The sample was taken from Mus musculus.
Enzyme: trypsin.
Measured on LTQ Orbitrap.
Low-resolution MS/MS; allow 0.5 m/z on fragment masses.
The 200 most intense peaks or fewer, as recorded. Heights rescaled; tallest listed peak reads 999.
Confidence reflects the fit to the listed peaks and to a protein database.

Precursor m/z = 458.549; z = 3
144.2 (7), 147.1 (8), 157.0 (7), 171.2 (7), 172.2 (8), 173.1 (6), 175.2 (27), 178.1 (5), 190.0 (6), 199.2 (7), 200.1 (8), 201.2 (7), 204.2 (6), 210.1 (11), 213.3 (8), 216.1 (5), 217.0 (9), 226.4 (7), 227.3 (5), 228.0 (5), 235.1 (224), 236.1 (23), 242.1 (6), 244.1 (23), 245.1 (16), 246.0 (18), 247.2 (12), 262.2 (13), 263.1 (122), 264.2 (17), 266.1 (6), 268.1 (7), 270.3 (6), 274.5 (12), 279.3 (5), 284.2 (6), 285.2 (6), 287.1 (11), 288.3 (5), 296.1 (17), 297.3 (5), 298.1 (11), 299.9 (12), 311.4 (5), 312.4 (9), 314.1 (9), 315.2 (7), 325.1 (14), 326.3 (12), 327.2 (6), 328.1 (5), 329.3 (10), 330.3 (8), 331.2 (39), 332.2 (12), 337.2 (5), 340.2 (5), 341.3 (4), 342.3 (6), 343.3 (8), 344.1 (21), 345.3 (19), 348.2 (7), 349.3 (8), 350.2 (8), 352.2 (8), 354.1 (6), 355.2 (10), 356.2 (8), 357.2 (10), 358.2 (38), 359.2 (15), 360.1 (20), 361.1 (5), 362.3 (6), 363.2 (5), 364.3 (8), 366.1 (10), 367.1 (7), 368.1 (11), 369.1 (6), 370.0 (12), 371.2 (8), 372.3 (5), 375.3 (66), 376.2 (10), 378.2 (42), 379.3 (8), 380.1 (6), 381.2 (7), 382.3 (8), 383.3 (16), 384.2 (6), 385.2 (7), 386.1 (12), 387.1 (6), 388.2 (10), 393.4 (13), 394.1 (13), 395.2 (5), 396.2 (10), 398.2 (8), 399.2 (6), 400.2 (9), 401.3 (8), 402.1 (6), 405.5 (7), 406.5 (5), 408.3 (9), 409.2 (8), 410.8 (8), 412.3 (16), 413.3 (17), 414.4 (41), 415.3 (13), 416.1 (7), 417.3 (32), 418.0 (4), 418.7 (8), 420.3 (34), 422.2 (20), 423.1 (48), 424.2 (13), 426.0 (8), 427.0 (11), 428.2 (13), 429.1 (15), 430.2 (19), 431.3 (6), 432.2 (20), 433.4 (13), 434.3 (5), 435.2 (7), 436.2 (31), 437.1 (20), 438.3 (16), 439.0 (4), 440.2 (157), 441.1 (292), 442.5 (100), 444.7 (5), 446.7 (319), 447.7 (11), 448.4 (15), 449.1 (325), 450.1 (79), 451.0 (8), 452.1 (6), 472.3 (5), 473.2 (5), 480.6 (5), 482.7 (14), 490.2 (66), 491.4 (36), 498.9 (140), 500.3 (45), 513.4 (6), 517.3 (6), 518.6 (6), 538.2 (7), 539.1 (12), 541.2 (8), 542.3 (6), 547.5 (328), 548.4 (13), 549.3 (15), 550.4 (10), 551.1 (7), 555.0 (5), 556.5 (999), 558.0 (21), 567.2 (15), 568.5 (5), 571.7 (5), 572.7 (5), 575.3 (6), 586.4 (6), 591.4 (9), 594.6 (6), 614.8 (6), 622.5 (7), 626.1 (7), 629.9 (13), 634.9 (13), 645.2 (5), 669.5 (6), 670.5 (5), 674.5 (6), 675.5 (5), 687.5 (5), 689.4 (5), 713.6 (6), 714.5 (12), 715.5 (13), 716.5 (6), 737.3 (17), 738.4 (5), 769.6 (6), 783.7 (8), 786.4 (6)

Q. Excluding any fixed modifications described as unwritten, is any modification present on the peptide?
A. The answer is no.

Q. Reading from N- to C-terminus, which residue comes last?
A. Arginine (R)

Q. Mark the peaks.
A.
| m/z | ion |
|---|---|
| 175.2 | y1 |
| 235.1 | a2 |
| 263.1 | b2 |
| 358.2 | y3-NH3 |
| 360.1 | b3-H2O |
| 361.1 | b3-H2O M+1 |
| 375.3 | y3 |
| 376.2 | y3 M+1 |
| 378.2 | b3 |
| 379.3 | b3 M+1 |
| 417.3 | y7++ |
| 442.5 | b7++ |
| 498.9 | y8++ |
| 500.3 | b8++ |
| 547.5 | y9-H2O++ |
| 556.5 | y9++ |

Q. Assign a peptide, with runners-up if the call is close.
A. DFDYKNTDTVR, probability 0.99

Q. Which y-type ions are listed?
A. y1, y3, y7, y8 and y9.